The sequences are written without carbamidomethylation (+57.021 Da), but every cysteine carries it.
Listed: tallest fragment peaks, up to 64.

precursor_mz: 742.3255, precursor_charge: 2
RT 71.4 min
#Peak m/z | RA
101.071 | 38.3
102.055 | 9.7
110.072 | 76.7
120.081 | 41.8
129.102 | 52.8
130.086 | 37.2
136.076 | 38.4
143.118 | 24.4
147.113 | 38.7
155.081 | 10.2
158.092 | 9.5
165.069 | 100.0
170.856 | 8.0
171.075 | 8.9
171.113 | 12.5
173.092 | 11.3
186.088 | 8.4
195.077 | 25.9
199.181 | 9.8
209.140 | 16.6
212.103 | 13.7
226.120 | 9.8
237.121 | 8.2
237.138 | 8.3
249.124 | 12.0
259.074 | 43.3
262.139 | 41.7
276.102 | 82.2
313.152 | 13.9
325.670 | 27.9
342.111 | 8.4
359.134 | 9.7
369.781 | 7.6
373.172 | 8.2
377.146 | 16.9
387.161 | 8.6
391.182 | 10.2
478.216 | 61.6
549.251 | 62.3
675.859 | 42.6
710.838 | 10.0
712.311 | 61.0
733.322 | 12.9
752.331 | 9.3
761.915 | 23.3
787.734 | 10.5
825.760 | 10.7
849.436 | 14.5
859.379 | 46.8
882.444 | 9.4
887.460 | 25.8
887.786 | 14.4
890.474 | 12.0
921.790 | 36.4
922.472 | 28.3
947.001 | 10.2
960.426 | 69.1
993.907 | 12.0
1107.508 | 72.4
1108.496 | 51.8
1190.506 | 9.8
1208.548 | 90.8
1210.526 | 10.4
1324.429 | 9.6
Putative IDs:
* M[Oxidation]QTFTFYASEDK (confidence 99%)
Theoretical neutral mass: 1482.6337 Da
Intensity explained: 57%
Bonds covered: 10 of 11
Taxon: Homo sapiens
Measured neutral mass: 1482.636 Da
Residues whose order the peaks leave open: M1-Q2
Fragment ions: Imm-Q at 101.07 | Imm-E at 102.06 | Imm-F at 120.08 | y1-18 at 129.10 | y1-17 at 130.09 | Imm-Y at 136.08 | y1 at 147.11 | b2-64 at 212.10 | int(TF) at 249.12 | b2-17 at 259.07 | y2 at 262.14 | b2 at 276.10 | b3-64 at 313.15 | b3-18 at 359.13 | y3-18 at 373.17 | b3 at 377.15 | y3 at 391.18 | y4 at 478.22 | y5 at 549.25 | y6 at 712.31 | prec-18(2+) at 733.32 | y7 at 859.38 | y8 at 960.43 | y9 at 1107.51 | y10 at 1208.55

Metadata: This one is from Homo sapiens. Sample conditions: method: Q Exactive, LC-MS/MS. Spectra were acquired by HCD fragmentation.